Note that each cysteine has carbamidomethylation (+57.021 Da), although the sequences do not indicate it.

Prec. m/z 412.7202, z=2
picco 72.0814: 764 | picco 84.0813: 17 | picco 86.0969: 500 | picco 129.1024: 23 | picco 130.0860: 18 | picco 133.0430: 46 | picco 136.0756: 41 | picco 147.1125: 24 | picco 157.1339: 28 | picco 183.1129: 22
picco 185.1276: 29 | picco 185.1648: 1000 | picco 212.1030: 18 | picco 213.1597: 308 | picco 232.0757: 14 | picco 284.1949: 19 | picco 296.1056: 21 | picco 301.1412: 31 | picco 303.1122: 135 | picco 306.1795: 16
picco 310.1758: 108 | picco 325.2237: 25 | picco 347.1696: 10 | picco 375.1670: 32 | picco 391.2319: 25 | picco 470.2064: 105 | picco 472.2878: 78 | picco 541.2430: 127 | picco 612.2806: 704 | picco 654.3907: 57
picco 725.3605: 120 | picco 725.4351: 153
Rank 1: VLAACYK - almost certain
PTMs: only the fixed ones; Formula: C37H61N9O10S; Calculated monoisotopic mass: 823.4262 Da; Precursor mass error: -0.4 ppm; Matched intensity: 89%; Bond coverage: 6 of 6; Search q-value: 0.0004; Observed mass: 823.426 Da; Order taken from the database: none
Identified fragments: imm. V 72.0814; imm. K-NH3 84.0813; imm. L/I 86.0969; y1-H2O 129.1024; y1-NH3 130.0860; imm. C(cam) 133.0430; imm. Y 136.0756; y1 147.1125; internal LA-CO 157.1339; internal LA 185.1276; a2 185.1648; b2 213.1597; internal AC 232.0757; b3 284.1949; internal AAC 303.1122; y2 310.1758; y3 470.2064; y4 541.2430; y5 612.2806; y6 725.3605

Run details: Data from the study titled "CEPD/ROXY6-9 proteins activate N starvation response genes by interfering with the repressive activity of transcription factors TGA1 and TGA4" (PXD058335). Source species: Arabidopsis thaliana. Recorded for this sample: strain: Col-0; material: root; treatment: biotin 150 µM, 1 h; extract: streptavidin pull-down of biotinylated proteins. Protein cleavage by trypsin. Data were collected on Q Exactive HF. Fragment m/z values are singly charged equivalents where a charge could be assigned, and as recorded otherwise.